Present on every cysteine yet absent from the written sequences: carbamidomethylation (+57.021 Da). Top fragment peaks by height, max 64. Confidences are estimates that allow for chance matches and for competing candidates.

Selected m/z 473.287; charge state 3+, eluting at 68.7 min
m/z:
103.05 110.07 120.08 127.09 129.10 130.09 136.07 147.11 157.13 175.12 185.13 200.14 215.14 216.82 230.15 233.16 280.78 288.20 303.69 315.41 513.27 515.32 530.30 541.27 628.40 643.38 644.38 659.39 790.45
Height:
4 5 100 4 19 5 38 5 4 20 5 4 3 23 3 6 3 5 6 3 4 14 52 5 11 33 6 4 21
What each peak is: 175.12 is y1 +R, 288.20 is y2 +L, 530.30 is y4 +NQ, 643.38 is y5 +I, 790.45 is y6 +F, 230.15 is b2 +TK, 515.32 is b5 +TIA, 628.40 is b6 +I, 513.27 is y4-NH3, 157.13 is internal-IA-CO, 185.13 is internal-IA, 215.14 is internal-TI, 120.08 is Imm-F
Sequence: TKTIAIFINQLR (0.99)
Chemical formula: C65H112N18O17; Cleavages seen: 7 of 11; Protein's organism: Streptococcus mutans; Residues whose order the peaks leave open: T1-K2, T3-A5, N9-Q10

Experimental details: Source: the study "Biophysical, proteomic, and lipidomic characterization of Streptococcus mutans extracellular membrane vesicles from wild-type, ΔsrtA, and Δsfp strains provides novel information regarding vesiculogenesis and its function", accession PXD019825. Sample: Streptococcus mutans serotype C. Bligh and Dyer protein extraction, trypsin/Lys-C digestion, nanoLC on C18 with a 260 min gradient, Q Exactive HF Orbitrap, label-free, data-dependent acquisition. The sample: material: cytoplasmic membrane; medium: Terleckyj defined medium; genotype: srtA deletion. Digestion: trypsin. Instrument for these spectra: Q Exactive HF.